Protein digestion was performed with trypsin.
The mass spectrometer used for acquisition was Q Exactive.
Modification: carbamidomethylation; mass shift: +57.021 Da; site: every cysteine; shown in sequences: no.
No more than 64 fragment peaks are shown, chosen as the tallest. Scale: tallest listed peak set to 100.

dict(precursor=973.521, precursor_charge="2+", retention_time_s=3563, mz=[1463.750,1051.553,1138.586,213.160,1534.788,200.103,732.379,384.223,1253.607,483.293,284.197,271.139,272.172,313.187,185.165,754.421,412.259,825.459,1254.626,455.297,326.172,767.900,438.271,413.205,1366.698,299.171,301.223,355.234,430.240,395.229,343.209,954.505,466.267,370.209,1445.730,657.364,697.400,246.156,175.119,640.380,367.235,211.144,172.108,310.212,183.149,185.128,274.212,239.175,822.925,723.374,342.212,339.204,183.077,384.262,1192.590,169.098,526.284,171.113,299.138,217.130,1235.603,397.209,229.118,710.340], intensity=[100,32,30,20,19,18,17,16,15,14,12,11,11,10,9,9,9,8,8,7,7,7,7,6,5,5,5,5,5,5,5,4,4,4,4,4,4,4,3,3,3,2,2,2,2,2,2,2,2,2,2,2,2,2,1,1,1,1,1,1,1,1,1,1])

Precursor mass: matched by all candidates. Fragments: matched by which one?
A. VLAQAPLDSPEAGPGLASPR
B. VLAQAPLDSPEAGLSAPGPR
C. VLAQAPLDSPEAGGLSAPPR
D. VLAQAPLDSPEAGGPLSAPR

Answer: D
Matched fragment ions of the b and y series: 20 for A, 19 for B, 20 for C and 22 for D.

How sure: confident, 99%
Interpreted peaks:
1463.750  y15
1051.553  y11
1138.586  y12
213.160  b2
1534.788  y16
200.103  int AQ
732.379  y15 2+
384.223  int LAQA
1253.607  y13
483.293  b5
284.197  b3
271.139  int AQA
272.172  y2
313.187  int LAQ
185.165  a2
754.421  y8
412.259  b4
825.459  y9
455.297  a5
326.172  int PLD
767.900  y16 2+
413.205  int PLDS
1366.698  y14
430.240  y4
395.229  b4-NH3
343.209  y3
954.505  y10
466.267  b5-NH3
1445.730  y15-H2O
697.400  y7
175.119  y1
640.380  y6
211.144  int PL
172.108  int AQ-CO
183.149  int PL-CO
185.128  int LA
822.925  y17-H2O 2+
723.374  y15-H2O 2+
384.262  a4
169.098  int AP
526.284  y11 2+
1235.603  y13-H2O
397.209  int APLD
229.118  int LD